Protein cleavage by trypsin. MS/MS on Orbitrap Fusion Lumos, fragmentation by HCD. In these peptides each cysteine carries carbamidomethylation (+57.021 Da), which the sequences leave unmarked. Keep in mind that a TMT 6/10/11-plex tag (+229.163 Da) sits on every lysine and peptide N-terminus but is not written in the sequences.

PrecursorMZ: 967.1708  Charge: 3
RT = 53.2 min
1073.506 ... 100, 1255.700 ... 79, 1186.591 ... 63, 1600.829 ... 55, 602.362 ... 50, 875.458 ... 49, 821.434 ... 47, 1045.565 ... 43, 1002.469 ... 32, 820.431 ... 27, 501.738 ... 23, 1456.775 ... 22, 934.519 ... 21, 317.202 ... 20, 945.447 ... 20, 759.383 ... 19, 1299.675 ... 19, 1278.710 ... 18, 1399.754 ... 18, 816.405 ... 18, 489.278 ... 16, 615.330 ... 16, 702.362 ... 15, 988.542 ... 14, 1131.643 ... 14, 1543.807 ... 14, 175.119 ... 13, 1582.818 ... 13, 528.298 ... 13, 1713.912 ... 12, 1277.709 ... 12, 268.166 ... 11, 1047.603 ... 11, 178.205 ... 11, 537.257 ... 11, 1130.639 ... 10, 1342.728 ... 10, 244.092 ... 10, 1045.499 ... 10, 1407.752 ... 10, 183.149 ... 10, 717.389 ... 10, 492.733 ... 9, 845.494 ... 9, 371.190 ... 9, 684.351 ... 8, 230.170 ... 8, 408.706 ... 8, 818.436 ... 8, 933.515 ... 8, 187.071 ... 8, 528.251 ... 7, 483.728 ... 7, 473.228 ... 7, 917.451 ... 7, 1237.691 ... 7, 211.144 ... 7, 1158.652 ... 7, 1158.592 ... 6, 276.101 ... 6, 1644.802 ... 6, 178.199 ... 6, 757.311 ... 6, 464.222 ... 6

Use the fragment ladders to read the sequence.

Since the precursor at m/z 967.1708 has charge 3+, its neutral mass is 2898.491 Da.

Stepping through the y ions from the C-terminus, beginning from water plus a proton (19.018):
y1 175.119: +156.101 = R
y(n) 489.278: +314.159 = a gap of unknown composition
y(n) 602.362: +113.084 = L/I
y(n) 717.389: +115.027 = D
y(n) 818.436: +101.047 = T
y(n) 875.458: +57.022 = G
y(n) 988.542: +113.084 = L/I
y(n) 1045.565: +57.023 = G
y(n) 1158.652: +113.087 = L/I
y(n) 1255.700: +97.048 = P
y(n) 1342.728: +87.028 = S
y(n) 1399.754: +57.026 = G
y(n) 1456.775: +57.021 = G
y(n) 1543.807: +87.032 = S
y(n) 1600.829: +57.022 = G
y(n) 1713.912: +113.083 = L/I
MH+ minus the last y ion: 1185.59 = a gap of unknown composition

The b-ion series, read from the N-terminus, with a start of 1.007 (one proton):
b1 317.202: +316.195 = S with the terminal +229.16
b(n) 528.298: +211.096 = possibly N + P
b(n) 615.330: +87.032 = S
b(n) 702.362: +87.032 = S
b(n) 759.383: +57.021 = G
b(n) 816.405: +57.022 = G
b(n) 945.447: +129.042 = E
b(n) 1002.469: +57.022 = G
b(n) 1073.506: +71.037 = A
b(n) 1186.591: +113.085 = L/I
b(n) 1299.675: +113.084 = L/I
b(n) 1644.802: +345.127 = a gap of unknown composition

Together the steps give S(211.096 Da)SSGGEGALLGSGGSPLGLGTDL(314.159 Da)R, with each open stretch written as its mass. Any L could be I.

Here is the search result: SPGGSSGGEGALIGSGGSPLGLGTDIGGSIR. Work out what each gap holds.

- PGG: calculated 211.096, observed 211.096
- GGSI: calculated 314.159, observed 314.159
Calculated mass 2898.489 Da; observed 2898.491 Da.

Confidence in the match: 0.99
Assignments: 175.12 [y(1)] | 183.15 [PL-CO internal] | 187.07 [GE internal] | 211.14 [PL internal] | 230.17 [whole tag] | 244.09 [GGE internal] | 268.17 [PLG internal] | 317.20 [b(1)] | 371.19 [EGAL internal] | 489.28 [y(5)] | 528.30 [b(4)] | 602.36 [y(6)] | 615.33 [b(5)] | 684.35 [b(6)-H2O] | 702.36 [b(6)] | 717.39 [y(7)] | 759.38 [b(7)] | 816.41 [b(8)] | 818.44 [y(8)] | 875.46 [y(9)] | 917.45 [a(9)] | 945.45 [b(9)] | 988.54 [y(10)] | 1002.47 [b(10)] | 1045.57 [y(11)] | 1073.51 [b(11)] | 1158.59 [a(12)] | 1158.65 [y(12)] | 1186.59 [b(12)] | 1237.69 [y(13)-H2O] | 1255.70 [y(13)] | 1299.68 [b(13)] | 1342.73 [y(14)] | 1399.75 [y(15)] | 1456.78 [y(16)] | 1543.81 [y(17)] | 1582.82 [y(18)-H2O] | 1600.83 [y(18)] | 1644.80 [b(18)] | 1713.91 [y(19)]